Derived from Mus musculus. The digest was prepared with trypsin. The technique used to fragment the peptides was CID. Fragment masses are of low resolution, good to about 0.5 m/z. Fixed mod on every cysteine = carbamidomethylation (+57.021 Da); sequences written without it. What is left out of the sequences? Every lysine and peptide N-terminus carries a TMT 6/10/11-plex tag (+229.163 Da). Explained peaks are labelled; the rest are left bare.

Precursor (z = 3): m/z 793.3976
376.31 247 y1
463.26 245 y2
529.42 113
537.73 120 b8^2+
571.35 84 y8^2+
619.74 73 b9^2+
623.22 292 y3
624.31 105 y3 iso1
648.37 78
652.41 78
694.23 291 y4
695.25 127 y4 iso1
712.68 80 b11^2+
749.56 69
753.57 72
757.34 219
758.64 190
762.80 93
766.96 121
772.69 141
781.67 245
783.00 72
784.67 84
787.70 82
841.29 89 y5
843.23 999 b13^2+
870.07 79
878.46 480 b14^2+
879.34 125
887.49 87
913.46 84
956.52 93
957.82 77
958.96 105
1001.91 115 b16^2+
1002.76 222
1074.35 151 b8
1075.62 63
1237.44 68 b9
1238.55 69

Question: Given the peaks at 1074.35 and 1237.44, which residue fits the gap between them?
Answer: The gap amounts to 163.09; the matching residue is tyrosine (Y) at residue mass 163.06.

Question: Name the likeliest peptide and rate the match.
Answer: LGEMIETAYGENFACSK
Match confidence: firm, 99%
Other possibilities: none

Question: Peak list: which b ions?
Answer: b8, b9, b11, b13, b14 and b16.

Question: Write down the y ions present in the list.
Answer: y1, y2, y3, y4, y5 and y8.

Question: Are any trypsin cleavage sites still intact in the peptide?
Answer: No, none.